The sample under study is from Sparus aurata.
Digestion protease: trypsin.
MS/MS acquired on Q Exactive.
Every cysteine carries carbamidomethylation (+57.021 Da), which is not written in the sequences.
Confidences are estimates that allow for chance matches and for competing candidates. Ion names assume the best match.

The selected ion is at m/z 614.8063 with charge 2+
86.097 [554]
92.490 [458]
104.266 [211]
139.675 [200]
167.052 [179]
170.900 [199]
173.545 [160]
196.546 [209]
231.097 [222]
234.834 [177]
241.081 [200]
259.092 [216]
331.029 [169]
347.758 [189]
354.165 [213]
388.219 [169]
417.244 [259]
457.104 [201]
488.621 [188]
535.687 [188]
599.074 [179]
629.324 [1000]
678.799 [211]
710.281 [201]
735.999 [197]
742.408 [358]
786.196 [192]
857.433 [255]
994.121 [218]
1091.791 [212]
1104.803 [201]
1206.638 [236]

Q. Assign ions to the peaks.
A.
* 417.244 = y3
* 629.324 = y5
* 742.408 = y6
* 857.433 = y7
* 259.092 = b2
* 241.081 = b2-H2O
* 354.165 = b3-H2O
* 231.097 = a2
* 86.097 = L/I immonium

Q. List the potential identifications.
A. EELDLPDLER - 0.99

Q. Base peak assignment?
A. You are looking at y5 at m/z 629.324, which corresponds to the last 5 residues (PDLER), charge 1+.

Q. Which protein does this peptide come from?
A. Cordon-bleu WH2 repeat protein like 1 (COBLL1, A0A671XJD6), residues 645 to 654.